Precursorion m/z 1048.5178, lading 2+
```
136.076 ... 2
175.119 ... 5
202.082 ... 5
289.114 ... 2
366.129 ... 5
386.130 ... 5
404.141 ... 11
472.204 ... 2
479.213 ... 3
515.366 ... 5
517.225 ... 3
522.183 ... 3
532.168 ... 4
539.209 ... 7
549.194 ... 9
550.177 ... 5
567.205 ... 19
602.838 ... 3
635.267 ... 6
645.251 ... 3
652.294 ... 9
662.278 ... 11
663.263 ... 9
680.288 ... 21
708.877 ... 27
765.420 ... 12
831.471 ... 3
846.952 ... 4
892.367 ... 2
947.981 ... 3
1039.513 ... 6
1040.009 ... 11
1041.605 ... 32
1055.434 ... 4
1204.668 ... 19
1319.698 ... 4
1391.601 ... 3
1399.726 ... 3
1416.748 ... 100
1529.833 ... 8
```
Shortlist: {"SNSDYLPDYPLNSDLVKR": "99%"}
Calculated monoisotopic mass: 2095.0222 Da
Mass error: -0.5 ppm
Share of listed intensity explained: 94%
Bond coverage: 11 of 17
Stretches of unproven order: S1-N2, P10-L11, N12-D14, L15-K17
Peak assignments: imm Y (136.076), y1 (175.119), b2 (202.082), b3 (289.114), int(SDY) (366.129), b4-H2O (386.130), b4 (404.141), int(SDYL) (479.213), y4 (515.366), a5 (539.209), b5-H2O (549.194), b5-NH3 (550.177), b5 (567.205), y10^2 (602.838), a6 (652.294), b6-H2O (662.278), b6-NH3 (663.263), b6 (680.288), y12^2 (708.877), y13^2 (765.420), y7 (831.471), y14^2 (846.952), b8 (892.367), y16^2 (947.981), p-H2O^2 (1039.513), p-NH3^2 (1040.009), y9 (1041.605), b9 (1055.434), y10 (1204.668), y11 (1319.698), y12-NH3 (1399.726), y12 (1416.748), y13 (1529.833)

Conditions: Sample conditions: run type: standard. For these spectra the fragmentation method was HCD. Source: synthetic peptides.